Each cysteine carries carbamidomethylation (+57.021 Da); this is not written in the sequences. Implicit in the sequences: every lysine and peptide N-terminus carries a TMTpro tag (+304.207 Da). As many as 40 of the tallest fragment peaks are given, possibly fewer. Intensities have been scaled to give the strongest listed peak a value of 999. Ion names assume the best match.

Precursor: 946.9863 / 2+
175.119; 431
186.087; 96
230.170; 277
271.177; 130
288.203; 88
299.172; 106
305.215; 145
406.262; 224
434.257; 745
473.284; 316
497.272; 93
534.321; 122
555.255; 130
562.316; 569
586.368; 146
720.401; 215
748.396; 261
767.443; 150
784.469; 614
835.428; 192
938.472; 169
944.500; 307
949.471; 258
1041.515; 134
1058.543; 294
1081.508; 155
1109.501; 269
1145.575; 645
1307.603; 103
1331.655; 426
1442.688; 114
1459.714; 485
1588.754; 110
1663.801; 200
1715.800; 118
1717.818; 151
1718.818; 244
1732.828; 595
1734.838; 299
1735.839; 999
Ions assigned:
y1 175.119
internal-GQ 186.087
y2-NH3 271.177
y2 288.203
internal-IGQ 299.172
whole tag 305.215
a1 406.262
b1 434.257
y4 473.284
internal-PTIGQ 497.272
a2 534.321
b2 562.316
y5 586.368
a3 720.401
b3 748.396
y7-NH3 767.443
y7 784.469
b4 835.428
p-NH3²⁺ 938.472
y8 944.500
b5 949.471
y9-NH3 1041.515
y9 1058.543
a6 1081.508
b6 1109.501
y10 1145.575
b8 1307.603
y11 1331.655
y12-NH3 1442.688
y12 1459.714
b11-NH3 1588.754
Best candidate: EQWSNCPTIGQIR
Estimated probability: 99%
Could also be: none close
Modifications: only the fixed ones
Monoisotopic mass: 1891.9535 Da
Precursor mass error: +2.4 ppm
Cleavages seen: 10 of 12
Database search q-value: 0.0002
From protein: Cathepsin B (Ctsb, P10605)
Order taken from the database: P7-T8, G10-Q11

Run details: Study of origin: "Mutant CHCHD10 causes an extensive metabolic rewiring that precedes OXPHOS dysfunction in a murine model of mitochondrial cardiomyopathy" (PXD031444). Source organism: Mus musculus. Recorded for this sample: material: heart. Proteins were proteolysed with trypsin. The measurements used Orbitrap Fusion Lumos as the mass spectrometer and HCD for fragmentation.